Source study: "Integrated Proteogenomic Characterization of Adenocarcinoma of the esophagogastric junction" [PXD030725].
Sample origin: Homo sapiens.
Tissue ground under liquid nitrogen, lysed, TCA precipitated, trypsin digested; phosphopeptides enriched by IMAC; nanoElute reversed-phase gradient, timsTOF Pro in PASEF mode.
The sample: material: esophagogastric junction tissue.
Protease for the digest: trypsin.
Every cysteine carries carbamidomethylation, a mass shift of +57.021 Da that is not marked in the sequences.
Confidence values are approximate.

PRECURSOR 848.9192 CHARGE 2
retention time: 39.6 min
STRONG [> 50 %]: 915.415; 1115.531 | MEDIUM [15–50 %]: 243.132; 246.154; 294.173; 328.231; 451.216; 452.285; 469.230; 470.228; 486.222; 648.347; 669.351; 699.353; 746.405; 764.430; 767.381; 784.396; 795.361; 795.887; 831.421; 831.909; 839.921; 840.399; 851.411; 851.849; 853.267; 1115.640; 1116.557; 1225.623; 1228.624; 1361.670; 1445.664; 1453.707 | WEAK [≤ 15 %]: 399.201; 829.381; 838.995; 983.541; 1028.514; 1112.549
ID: EPLEISISQDVHDSK (0.99)
PTMs: none | Calculated monoisotopic mass: 1695.8315 Da | Precursor mass error: -4.5 ppm | Matched intensity: 45% | Backbone bonds with an ion: 7 of 14 | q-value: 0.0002 | Organism: Homo sapiens | Precursor neutral mass: 1695.824 Da | Residues the ladder does not order: P2-E4, S8-D10, H12-K15
What each peak is: 451.22: b4-H2O, 469.23: b4, 486.22: y4, 669.35: b6, 764.43: b7-H2O, 784.40: y14^2, 839.92: precursor-H2O^2, 840.40: precursor-NH3^2, 915.42: y8, 1028.51: y9, 1112.55: b10, 1115.53: y10, 1228.62: y11, 1445.66: b13-H2O, 1453.71: y13-NH3